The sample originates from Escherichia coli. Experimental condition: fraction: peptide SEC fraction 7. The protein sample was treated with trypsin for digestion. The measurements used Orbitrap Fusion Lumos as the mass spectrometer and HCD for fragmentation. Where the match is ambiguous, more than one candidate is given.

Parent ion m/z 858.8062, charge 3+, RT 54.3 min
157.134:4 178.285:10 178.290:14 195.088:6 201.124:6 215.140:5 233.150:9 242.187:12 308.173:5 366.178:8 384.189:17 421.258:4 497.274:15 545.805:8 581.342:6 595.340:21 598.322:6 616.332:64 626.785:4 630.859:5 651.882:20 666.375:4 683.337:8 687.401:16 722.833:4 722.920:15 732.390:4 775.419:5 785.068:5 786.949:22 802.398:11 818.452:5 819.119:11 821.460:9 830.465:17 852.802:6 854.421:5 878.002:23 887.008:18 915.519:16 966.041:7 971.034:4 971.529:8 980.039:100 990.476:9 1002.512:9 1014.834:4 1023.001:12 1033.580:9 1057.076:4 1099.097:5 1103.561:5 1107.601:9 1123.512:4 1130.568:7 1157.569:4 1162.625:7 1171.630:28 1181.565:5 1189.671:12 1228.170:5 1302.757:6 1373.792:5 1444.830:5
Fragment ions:
233.150 y2 +LT
616.332 y6
802.398 y8 +GE
1002.512 y10 +SI
1130.568 y11 +Q
195.088 b2 +GH
308.173 b3 +I
421.258 b4 +I
1033.580 b10
545.805 b11++ +G
1189.671 b12 +V
595.340 b12++
1302.757 b13 +I
651.882 b13++
1373.792 b14 +A
687.401 b14++
1444.830 b15 +A
722.920 b15++
786.949 b16++ +Q
830.465 b17++ +S
887.008 b18++ +I
915.519 b19++ +G
980.039 b20++ +E
1057.076 b22++ +PG
1107.601 b23++ +T
1171.630 b24++ +Q
1228.170 b25++ +L
215.140 y2-H2O
598.322 y6-H2O
821.460 b17-H2O++
878.002 b18-H2O++
971.034 b20-H2O++
971.529 b20-NH3++
1099.097 b23-NH3++
1162.625 b24-H2O++
852.802 precursor-H2O+++
201.124 int(SI)
384.189 int(PGTQ)
497.274 int(PGTQL)
Match: GHIINKGEAIGVIAAQSIGEPGTQLT
Estimated confidence: near certain
Error: +6.0 ppm | Matched intensity: 78% | Backbone bonds with an ion: 18 of 25 | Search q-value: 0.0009 | Species: Escherichia coli